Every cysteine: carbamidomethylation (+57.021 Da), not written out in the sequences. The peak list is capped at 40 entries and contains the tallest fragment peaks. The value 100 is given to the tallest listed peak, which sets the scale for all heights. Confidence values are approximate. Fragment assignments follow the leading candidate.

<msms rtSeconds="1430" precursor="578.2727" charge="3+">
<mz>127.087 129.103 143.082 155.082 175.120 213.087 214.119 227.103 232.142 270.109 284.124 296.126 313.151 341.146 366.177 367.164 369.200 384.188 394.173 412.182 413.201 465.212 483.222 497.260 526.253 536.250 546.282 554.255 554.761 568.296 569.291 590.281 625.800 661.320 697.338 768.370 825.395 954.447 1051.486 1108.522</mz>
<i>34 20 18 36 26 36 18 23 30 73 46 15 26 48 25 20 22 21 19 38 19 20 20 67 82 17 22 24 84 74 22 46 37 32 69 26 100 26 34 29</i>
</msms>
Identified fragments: 175.12 [y1 +R] | 232.14 [y2 +G] | 369.20 [y3 +H] | 497.26 [y5 +GA] | 568.30 [y6 +A] | 697.34 [y7 +E] | 768.37 [y8 +A] | 825.40 [y9 +G] | 413.20 [y9++] | 954.45 [y10 +E] | 1051.49 [y11 +P] | 526.25 [y11++] | 1108.52 [y12 +G] | 554.76 [y12++] | 590.28 [y13++ +A] | 625.80 [y14++ +A] | 661.32 [y15++ +A] | 155.08 [b2 +GP] | 270.11 [b3 +D] | 341.15 [b4 +A] | 412.18 [b5 +A] | 483.22 [b6 +A] | 554.26 [b7 +A] | 394.17 [b5-H2O] | 465.21 [b6-H2O] | 536.25 [b7-H2O] | 127.09 [a2] | 313.15 [a4] | 384.19 [a5] | 143.08 [AA internal] | 213.09 [PD internal] | 214.12 [AAA internal] | 227.10 [PE internal] | 284.12 [PDA internal]
Top candidate: GPDAAAAAGPEGAEAGAHGR
Confidence in the match: very high, 98%
Modified residues: none
Molecular formula: C70H109N25O27
Monoisotopic mass: 1731.7925 Da
Precursor mass error: +2.2 ppm
Species: Homo sapiens
Precursor neutral mass: 1731.796 Da

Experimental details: Species: Homo sapiens. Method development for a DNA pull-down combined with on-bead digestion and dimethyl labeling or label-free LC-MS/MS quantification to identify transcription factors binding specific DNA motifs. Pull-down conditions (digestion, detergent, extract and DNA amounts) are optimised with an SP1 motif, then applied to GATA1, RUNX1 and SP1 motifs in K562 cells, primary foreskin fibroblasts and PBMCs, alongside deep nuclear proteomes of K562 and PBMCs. Recorded for this sample: treatment: SP1 motif DNA; method: label-free; digestion: trypsin and LysC. Fragmentation by HCD.